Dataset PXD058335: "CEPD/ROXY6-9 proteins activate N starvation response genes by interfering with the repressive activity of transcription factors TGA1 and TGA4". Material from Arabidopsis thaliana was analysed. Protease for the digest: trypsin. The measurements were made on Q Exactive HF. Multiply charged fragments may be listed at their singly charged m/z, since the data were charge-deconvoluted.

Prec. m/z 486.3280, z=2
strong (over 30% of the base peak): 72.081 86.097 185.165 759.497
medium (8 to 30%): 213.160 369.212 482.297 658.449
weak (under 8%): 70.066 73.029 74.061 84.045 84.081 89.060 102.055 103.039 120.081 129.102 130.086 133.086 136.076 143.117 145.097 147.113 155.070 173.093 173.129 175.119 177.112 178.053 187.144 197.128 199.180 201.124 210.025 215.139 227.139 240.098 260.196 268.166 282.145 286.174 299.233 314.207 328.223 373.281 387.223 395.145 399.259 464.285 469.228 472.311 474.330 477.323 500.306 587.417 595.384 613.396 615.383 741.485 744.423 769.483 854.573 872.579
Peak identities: 147.113: y1 +K, 260.196: y2 +L, 373.281: y3 +L, 474.330: y4 +T, 587.417: y5 +L, 658.449: y6 +A, 759.497: y7 +T, 872.579: y8 +I, 213.160: b2 +VI, 314.207: b3 +T, 129.102: y1-18, 130.086: y1-17, 741.485: y7-18, 854.573: y8-18, 185.165: a2, 477.323: prec-18^2, 145.097: TA-28 internal, 173.093: TA internal, 187.144: IT-28 internal, 197.128: IT-18 internal, 215.139: IT internal, 268.166: ITA-18 internal, 286.174: ITA internal, 328.223: LTL internal, 387.223: TALT internal, 399.259: ITAL internal, 72.081: imm(V), 74.061: imm(T), 84.081: imm(K-17), 86.097: imm(L/I)
First choice: VITALTLLK - high, 99%
Modified residues: none; Explained intensity: 78%; Bonds covered: 8 of 8; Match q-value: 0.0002